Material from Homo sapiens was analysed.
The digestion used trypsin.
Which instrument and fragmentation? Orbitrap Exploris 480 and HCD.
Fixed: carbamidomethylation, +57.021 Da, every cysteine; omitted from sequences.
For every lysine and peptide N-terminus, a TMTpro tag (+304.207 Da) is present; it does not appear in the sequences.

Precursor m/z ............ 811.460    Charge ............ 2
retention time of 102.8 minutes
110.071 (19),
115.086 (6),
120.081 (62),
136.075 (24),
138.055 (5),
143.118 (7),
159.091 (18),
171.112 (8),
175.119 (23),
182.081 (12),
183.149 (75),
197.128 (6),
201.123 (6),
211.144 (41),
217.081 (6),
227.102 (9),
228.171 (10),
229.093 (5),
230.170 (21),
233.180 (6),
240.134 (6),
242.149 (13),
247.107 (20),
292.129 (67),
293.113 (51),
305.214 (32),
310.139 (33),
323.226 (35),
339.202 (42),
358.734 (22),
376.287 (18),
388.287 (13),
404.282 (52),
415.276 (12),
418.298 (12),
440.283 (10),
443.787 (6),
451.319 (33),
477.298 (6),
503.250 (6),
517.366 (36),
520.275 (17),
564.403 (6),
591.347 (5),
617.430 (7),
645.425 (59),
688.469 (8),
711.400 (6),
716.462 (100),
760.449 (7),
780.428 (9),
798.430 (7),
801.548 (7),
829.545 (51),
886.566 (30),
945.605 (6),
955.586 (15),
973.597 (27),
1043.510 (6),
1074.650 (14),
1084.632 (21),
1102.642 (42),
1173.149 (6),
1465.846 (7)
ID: VLQALGSEPIQY
Reliability: 0.99
Also possible: n/a
Modifications: only the fixed ones; Chemical formula: C68[13C]7H121N15[15N]2O22; Explained intensity: 69%; Cleavages seen: 10 of 11; Source protein: Unconventional myosin-Ic (MYO1C, O00159); Residues: 910-921; Precursor neutral mass: 1620.905 Da; Cleavage: one end was not made by the enzyme; Stretches of unproven order: P9-I10
Annotation:
m/z 182.081: y1
m/z 310.139: y2
m/z 520.275: y4
m/z 404.282: b1
m/z 517.366: b2
m/z 645.425: b3
m/z 716.462: b4
m/z 829.545: b5
m/z 886.566: b6
m/z 973.597: b7
m/z 1102.642: b8
m/z 292.129: y2-H2O
m/z 293.113: y2-NH3
m/z 503.250: y4-NH3
m/z 955.586: b7-H2O
m/z 1084.632: b8-H2O
m/z 376.287: a1
m/z 617.430: a3
m/z 688.469: a4
m/z 801.548: a5
m/z 945.605: a7
m/z 1074.650: a8
m/z 143.118: internal-LG-CO
m/z 171.112: internal-LG
m/z 183.149: internal-PI-CO
m/z 211.144: internal-PI
m/z 217.081: internal-SE
m/z 227.102: internal-EP
m/z 242.149: internal-LQ
m/z 339.202: internal-PIQ
m/z 136.075: imm. Y
m/z 305.214: tag ion